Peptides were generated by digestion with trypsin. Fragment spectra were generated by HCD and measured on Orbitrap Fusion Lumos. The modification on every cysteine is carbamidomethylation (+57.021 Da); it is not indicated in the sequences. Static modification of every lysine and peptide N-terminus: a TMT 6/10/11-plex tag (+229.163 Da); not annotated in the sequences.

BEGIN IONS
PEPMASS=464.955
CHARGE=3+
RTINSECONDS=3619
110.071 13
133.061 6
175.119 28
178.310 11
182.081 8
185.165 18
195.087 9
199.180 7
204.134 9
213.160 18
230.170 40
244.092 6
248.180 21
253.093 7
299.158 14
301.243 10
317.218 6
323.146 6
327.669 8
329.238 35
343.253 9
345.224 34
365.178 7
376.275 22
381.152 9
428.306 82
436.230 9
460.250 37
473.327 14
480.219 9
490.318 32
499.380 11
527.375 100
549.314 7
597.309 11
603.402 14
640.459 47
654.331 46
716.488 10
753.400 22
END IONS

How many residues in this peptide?
11 residues.

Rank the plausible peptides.
VVVLVGHDAVR
Confidence: 99%
Alternatives: none

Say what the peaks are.
ion	m/z
b3	527.375
b2	428.306
b4	640.459
y6	654.331
tag ion	230.170
y4	460.250
b1	329.238
y3	345.224
y1	175.119
y7	753.400
internal-VL-CO	185.165
internal-VL	213.160
y5^2	299.158
Imm-H	110.071
a3	499.380
y5	597.309
a1	301.243
internal-GHDA	381.152
internal-GH	195.087
y6^2	327.669
internal-HD	253.093

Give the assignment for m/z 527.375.
The peak at m/z 527.375 belongs to b3, i.e. the first 3 residues (VVV), charge 1+.

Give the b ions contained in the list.
b1, b2, b3 and b4.